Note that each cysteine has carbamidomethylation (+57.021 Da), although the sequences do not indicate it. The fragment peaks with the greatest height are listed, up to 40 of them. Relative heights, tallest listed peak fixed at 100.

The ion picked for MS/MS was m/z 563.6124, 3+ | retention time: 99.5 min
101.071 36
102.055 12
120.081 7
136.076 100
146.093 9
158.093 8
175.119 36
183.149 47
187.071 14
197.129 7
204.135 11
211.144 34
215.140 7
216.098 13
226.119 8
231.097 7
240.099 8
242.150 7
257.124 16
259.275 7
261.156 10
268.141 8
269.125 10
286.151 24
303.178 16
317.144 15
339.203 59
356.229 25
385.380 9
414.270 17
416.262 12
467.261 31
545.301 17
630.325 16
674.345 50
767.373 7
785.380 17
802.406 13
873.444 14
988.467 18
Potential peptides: {"[+26.0157]-LAQQYADAQEEIQR": 0.90}
Mods: an acetaldehyde adduct on the N-terminus
Share of listed intensity explained: 76%
Backbone bonds with an ion: 12 of 13
Precursor neutral mass: 1687.815 Da
Residues the ladder does not order: L1-A2
Peaks accounted for: 101.071 -> Imm-Q | 102.055 -> Imm-E | 136.076 -> Imm-Y | 158.093 -> y1-NH3 | 175.119 -> y1 | 183.149 -> a2 | 187.071 -> internal-AD | 211.144 -> b2 | 242.150 -> internal-IQ | 257.124 -> internal-QQ | 286.151 -> y2-NH3 | 303.178 -> y2 | 339.203 -> b3 | 416.262 -> y3 | 467.261 -> b4 | 545.301 -> y4 | 630.325 -> b5 | 674.345 -> y5 | 785.380 -> y6-NH3 | 802.406 -> y6 | 873.444 -> y7 | 988.467 -> y8

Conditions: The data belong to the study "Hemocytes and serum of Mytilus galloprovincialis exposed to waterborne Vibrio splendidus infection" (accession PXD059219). Organism: Mytilus galloprovincialis. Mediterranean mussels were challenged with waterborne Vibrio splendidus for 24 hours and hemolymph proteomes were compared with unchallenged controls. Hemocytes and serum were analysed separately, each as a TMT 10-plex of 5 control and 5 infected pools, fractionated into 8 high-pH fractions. The sample: run type: fraction series; material: hemocytes; tmt mix: 5 control and 5 Vibrio splendidus infected pools; fraction: high pH fraction 1. The protein sample was treated with trypsin for digestion. The measurements were made on LTQ Orbitrap Elite.